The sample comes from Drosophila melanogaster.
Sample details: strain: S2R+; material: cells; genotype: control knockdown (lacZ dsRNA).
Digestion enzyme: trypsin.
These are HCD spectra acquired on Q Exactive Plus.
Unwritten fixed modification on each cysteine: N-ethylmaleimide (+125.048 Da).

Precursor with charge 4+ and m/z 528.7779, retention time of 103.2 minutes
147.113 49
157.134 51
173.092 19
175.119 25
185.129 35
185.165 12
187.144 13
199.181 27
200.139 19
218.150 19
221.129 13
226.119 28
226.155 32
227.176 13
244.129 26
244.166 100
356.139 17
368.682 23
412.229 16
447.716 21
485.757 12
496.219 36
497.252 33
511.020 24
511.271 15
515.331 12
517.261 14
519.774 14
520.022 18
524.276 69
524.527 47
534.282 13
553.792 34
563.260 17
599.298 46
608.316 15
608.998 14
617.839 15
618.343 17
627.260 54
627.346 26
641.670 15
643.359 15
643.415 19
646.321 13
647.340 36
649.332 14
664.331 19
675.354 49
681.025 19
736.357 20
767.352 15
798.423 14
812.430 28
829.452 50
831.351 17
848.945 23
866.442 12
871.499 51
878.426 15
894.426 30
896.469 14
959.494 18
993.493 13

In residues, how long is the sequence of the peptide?
A total of 19 residues.

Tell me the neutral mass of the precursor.
A neutral mass of 2111.082 Da follows from (m/z − 1.00728) × 4.

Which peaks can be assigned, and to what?
y1 +K (147.113); y2 +P (244.166); y5 +SMH (599.298); y6 +H (736.357); y6 2+ (368.682); y8 +SA (894.426); y8 2+ (447.716); y9 +V (993.493); y9 2+ (497.252); y10 2+ +L (553.792); y11 2+ +K (617.839); y11 3+ (412.229); y12 2+ +D (675.354); y14 2+ +FV (798.423); y15 2+ +T (848.945); y16 3+ +K (608.998); y17 3+ +D (647.340); y17 4+ (485.757); y18 3+ +T (681.025); y18 4+ (511.020); b2 +AT (173.092); b5 +DKT (517.261); b6 +F (664.331); b8 +VD (878.426); b15 3+ (534.282); b16 2+ +M (866.442); y2-H2O (226.155); b6-H2O (646.321); precursor-H2O 4+ (524.276); precursor-NH3 4+ (524.527); internal DK (244.129); internal HSM (356.139); y18 4+ isotope (511.271); y11 2+ isotope (618.343)

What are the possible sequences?
ATDKTFVDKLVSAHSMHPK (99%)
Looks chimeric with: LRDIEQGFMSM(ox)SR (3+), giving y1 (175.119); y4 (496.219); y5 (627.260); b5 (627.346); b7 (812.430); y7 (831.351); b8 (959.494)